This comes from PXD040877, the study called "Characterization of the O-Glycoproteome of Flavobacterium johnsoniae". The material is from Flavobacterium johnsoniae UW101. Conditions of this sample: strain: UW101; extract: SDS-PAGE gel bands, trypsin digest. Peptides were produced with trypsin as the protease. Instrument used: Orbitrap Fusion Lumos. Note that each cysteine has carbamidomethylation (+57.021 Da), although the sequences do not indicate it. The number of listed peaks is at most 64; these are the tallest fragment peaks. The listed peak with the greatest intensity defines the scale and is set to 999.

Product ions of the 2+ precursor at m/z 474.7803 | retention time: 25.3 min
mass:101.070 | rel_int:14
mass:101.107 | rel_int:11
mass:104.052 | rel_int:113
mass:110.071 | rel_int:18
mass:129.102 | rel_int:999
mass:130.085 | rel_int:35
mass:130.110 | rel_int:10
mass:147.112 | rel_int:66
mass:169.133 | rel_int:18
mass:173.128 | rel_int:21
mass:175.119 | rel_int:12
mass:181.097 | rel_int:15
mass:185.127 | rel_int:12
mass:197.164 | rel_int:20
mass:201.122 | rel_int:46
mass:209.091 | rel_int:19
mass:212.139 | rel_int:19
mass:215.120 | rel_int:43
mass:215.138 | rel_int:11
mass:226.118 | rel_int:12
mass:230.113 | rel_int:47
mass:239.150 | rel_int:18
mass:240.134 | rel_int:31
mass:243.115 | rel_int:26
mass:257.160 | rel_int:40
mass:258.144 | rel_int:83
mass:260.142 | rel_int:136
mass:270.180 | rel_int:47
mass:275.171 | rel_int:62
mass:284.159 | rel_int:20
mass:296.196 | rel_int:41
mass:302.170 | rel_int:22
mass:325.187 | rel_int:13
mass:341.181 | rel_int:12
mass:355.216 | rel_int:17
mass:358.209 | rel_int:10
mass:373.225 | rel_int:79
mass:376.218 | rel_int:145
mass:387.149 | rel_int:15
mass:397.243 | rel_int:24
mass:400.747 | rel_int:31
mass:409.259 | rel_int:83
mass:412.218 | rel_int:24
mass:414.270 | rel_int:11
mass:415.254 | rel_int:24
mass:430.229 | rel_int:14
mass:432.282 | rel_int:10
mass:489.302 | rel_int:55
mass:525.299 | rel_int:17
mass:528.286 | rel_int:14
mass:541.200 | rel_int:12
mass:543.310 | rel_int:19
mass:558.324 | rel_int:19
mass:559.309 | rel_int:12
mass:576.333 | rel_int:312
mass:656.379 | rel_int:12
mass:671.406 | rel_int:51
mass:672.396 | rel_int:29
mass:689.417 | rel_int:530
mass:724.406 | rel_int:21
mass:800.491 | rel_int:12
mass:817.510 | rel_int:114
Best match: MKISLTQK
Chance of being right: 99%
Lower-ranked matches: none in contention
Mods: none
Formula: C41H77N11O12S
Monoisotopic mass: 947.5474 Da
Error: -1.4 ppm
Bond coverage: 7 of 7
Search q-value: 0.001
Organism: Flavobacterium johnsoniae
Observed mass: 947.546 Da
Order not shown by the fragments: none
What each peak is: 147.112 = y1 +K, 275.171 = y2 +Q, 376.218 = y3 +T, 489.302 = y4 +L, 576.333 = y5 +S, 689.417 = y6 +I, 817.510 = y7 +K, 409.259 = y7^2, 260.142 = b2 +MK, 373.225 = b3 +I, 129.102 = y1-H2O, 130.085 = y1-NH3, 257.160 = y2-H2O, 258.144 = y2-NH3, 358.209 = y3-H2O, 558.324 = y5-H2O, 559.309 = y5-NH3, 671.406 = y6-H2O, 672.396 = y6-NH3, 800.491 = y7-NH3, 400.747 = y7-NH3^2, 243.115 = b2-NH3, 355.216 = b3-H2O, 656.379 = b6-H2O, 173.128 = int. IS-CO, 201.122 = int. IS, 215.138 = int. LT, 230.113 = int. TQ, 284.159 = int. SLT-H2O, 302.170 = int. SLT, 415.254 = int. ISLT, 430.229 = int. SLTQ, 101.070 = Imm-Q, 101.107 = Imm-K, 104.052 = Imm-M